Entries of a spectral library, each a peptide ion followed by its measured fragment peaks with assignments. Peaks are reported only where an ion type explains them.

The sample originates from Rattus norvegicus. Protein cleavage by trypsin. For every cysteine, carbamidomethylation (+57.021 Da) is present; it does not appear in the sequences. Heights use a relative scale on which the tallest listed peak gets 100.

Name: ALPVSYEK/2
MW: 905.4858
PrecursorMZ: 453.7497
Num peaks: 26
102.055 11 immonium E
129.102 43 y1-H2O
130.086 29 y1-NH3
136.075 33 immonium Y
147.112 39 y1
157.133 100 a2
169.133 79 int. PV-CO
185.128 16 b2
187.107 5 int. VS
197.128 31 int. PV
223.107 27 int. SY-CO
251.102 20 int. SY
258.144 31 y2-H2O
266.149 10 int. PVS-H2O
276.155 25 y2
284.160 24 int. PVS
293.112 5 int. YE
361.688 23 y6^2
380.144 7 int. SYE
439.217 14 y3
447.223 5 int. PVSY
508.237 3 y4-H2O
526.249 56 y4
576.265 7 int. PVSYE
625.317 29 y5
722.369 24 y6
Reliability: 0.99

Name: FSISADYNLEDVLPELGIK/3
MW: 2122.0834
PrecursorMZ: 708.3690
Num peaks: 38
102.055 23 immonium E
120.081 100 immonium F
129.102 27 y1-H2O
130.086 16 y1-NH3
131.081 9 int. SA-CO
136.075 58 immonium Y
147.112 30 y1
159.076 8 int. SA
173.128 19 int. SI-CO
183.112 8 int. SI-H2O
183.149 10 int. LP-CO
187.107 8 int. DV-CO
199.107 11 int. PE-CO
201.123 14 int. SI
207.112 18 a2
211.143 13 int. LP
215.102 8 int. DV
217.097 6 b2-H2O
227.102 29 int. PE
235.107 19 b2
243.133 8 int. LE
245.076 8 int. ED
274.102 9 int. SAD
278.112 11 int. YN
317.217 19 y3
328.701 12 y6^2
330.180 8 b3-H2O
340.186 17 int. LPE
358.159 9 int. LED
387.185 7 int. ISAD
397.207 18 int. PELG
430.301 23 y4
510.292 13 int. PELGI
559.342 6 y5
656.396 79 y6
769.478 19 y7
983.573 14 y9
1112.611 8 y10
Reliability: 0.99

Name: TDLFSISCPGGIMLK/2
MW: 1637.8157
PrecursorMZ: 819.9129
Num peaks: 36
120.081 81 immonium F
129.102 22 y1-H2O
130.086 14 y1-NH3
133.043 9 immonium C(cam)
147.112 28 y1
173.128 12 int. SI-CO
189.086 26 a2
201.123 20 int. SI
212.102 23 int. PGG
217.081 100 b2
217.096 8 int. FS-H2O
217.136 9 int. IM-CO
229.117 12 int. DL
233.164 26 int. LF-CO
235.107 36 int. FS
245.131 7 int. IM
248.069 7 int. SC
260.196 13 y2
261.159 14 int. LF
302.170 10 a3
312.154 7 b3-H2O
325.186 38 int. PGGI
330.165 53 b3
330.181 11 int. LFS-H2O
348.190 6 int. LFS
391.236 30 y3
456.226 30 int. PGGIM
561.341 8 y5
569.310 15 int. PGGIML
618.362 7 y6
715.414 77 y7
875.445 16 y8
962.476 41 y9
1075.562 11 y10
1162.593 27 y11
1309.654 7 y12
Reliability: 0.99

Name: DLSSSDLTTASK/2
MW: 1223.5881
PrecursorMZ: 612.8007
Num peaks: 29
129.102 7 y1-H2O
130.086 4 y1-NH3
147.076 4 int. SS-CO
147.113 5 y1
157.061 3 int. SS-H2O
173.092 2 int. TA
175.071 4 int. SS
201.123 100 a2
203.066 2 int. SD
215.139 2 int. LT
216.134 3 y2-H2O
229.118 18 b2
234.144 8 y2
272.087 1 int. SSD-H2O
290.098 3 int. SSD
298.139 5 b3-H2O
305.181 5 y3
316.151 4 b3
377.129 4 int. SSSD
385.171 1 b4-H2O
406.229 9 y4
490.212 1 b5
507.277 8 y5
620.360 4 y6
735.389 4 y7
822.419 5 y8
909.453 4 y9
978.469 1 y10-H2O
996.483 10 y10
Reliability: 0.99

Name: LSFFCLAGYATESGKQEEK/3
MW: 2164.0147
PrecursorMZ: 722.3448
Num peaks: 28
101.071 10 immonium Q
102.055 4 immonium E
120.081 100 immonium F
129.102 19 y1-H2O
130.086 5 y1-NH3
133.043 8 immonium C(cam)
136.076 25 immonium Y
147.112 6 y1
173.128 37 a2
183.113 2 b2-H2O
201.123 10 b2
207.113 6 int. SF-CO
235.107 7 int. SF
242.149 2 int. LAG
246.127 12 int. CL-CO
258.144 5 y2-H2O
274.122 8 int. CL
292.129 6 int. AGY
308.105 8 int. FC
330.180 10 b3-H2O
345.158 5 int. CLA
533.255 5 y4
805.402 8 y7
934.441 4 y8
1035.492 5 y9
1106.529 6 y10
1326.606 6 y12
1397.642 5 y13
Reliability: 0.99